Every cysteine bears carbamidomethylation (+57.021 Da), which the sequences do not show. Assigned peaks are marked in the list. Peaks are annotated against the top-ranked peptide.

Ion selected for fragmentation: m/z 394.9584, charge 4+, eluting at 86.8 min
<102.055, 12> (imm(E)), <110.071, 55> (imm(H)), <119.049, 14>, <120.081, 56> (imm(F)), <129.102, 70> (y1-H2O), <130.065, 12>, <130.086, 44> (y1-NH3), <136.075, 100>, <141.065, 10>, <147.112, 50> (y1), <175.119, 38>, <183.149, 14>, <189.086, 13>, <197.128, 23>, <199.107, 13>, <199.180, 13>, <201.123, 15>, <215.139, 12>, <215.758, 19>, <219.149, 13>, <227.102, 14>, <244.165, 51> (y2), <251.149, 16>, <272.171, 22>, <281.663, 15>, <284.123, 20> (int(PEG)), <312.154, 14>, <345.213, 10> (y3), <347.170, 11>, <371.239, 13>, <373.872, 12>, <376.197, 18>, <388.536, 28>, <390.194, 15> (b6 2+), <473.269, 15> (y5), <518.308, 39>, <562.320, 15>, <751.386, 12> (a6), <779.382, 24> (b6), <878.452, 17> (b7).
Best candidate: FDLH[+15.9949]IHVPEGATPK, speculative, 15%; or FDLHIH[+15.9949]VPEGATPK, speculative, 15%; or other, fair, 70%
Measured neutral mass: 1575.804 Da

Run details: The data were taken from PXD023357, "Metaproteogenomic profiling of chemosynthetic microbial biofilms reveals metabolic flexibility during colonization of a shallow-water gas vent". Recorded for this sample: organism: microbial mat metagenome (Epsilon- and Gammaproteobacteria); material: filamentous microbial biofilm; setting: shallow-water marine gas vent, about 3 m depth; extract: total protein, Laemmli buffer and urea, in-gel trypsin digest; method: label-free nanoLC-MS/MS, C18, Q Exactive HF, data-dependent acquisition. Peptides were produced with trypsin as the protease.